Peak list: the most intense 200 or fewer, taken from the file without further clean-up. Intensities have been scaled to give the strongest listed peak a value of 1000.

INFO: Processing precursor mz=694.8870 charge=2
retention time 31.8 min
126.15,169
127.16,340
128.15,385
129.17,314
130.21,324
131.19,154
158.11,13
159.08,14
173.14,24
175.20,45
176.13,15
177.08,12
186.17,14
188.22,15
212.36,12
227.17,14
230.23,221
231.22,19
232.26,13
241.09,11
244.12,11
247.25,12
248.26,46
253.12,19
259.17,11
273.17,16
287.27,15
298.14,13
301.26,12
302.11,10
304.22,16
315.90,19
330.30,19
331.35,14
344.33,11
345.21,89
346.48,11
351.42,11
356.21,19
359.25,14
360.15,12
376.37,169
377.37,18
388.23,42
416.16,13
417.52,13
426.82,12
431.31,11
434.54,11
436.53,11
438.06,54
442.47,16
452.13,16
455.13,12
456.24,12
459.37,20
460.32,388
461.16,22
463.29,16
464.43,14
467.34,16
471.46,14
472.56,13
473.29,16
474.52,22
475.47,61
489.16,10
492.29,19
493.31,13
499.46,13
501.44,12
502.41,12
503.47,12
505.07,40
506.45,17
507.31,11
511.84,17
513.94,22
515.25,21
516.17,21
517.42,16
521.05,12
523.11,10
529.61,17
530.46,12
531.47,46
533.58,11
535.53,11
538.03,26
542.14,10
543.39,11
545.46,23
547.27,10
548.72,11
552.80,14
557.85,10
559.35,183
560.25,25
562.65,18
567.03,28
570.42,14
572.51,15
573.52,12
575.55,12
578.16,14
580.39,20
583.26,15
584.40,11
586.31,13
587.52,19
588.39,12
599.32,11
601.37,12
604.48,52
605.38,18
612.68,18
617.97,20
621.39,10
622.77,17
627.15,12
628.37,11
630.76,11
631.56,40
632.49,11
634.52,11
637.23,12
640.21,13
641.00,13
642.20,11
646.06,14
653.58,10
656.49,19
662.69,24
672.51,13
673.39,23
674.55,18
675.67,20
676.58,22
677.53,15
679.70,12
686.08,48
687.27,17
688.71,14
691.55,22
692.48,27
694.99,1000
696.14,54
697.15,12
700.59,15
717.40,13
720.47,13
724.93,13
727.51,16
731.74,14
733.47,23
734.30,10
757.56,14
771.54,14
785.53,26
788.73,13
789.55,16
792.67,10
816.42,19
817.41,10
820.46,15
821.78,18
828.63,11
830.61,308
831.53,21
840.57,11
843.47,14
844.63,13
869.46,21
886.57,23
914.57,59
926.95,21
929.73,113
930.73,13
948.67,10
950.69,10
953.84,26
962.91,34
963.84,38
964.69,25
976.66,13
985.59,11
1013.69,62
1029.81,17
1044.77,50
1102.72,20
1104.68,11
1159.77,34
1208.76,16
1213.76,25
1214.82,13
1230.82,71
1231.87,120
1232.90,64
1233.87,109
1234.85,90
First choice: [TMT6plex]-DDVPEEVK[TMT6plex]
Certainty: near certain, 99%
PTMs: a TMT 6/10/11-plex tag on the N-terminus and a TMT 6/10/11-plex tag on K8 | Monoisotopic mass: 1387.7601 Da | Intensity explained: 23% | Bonds covered: 7 of 7 | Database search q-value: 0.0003 | Organism: Homo sapiens | Stretches of unproven order: none
Matched peaks:
| m/z | ion |
|---|---|
| 376.37 | y1 |
| 475.47 | y2 |
| 604.48 | y3 |
| 830.61 | y5 |
| 929.73 | y6 |
| 1044.77 | y7 |
| 345.21 | b1 |
| 460.32 | b2 |
| 559.35 | b3 |
| 656.49 | b4 |
| 785.53 | b5 |
| 914.57 | b6 |
| 1013.69 | b7 |
| 531.47 | a3 |
| 686.08 | precursor-18^2 |
| 377.37 | y1 isotope |
| 461.16 | b2 isotope |
| 560.25 | b3 isotope |
| 605.38 | y3 isotope |
| 831.53 | y5 isotope |
| 930.73 | y6 isotope |

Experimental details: The sample analysed here came from Homo sapiens. Proteins were subjected to digestion with trypsin. The measurements used Orbitrap Fusion as the mass spectrometer and HCD for fragmentation. The fragment scans are low resolution (about ±0.5 m/z).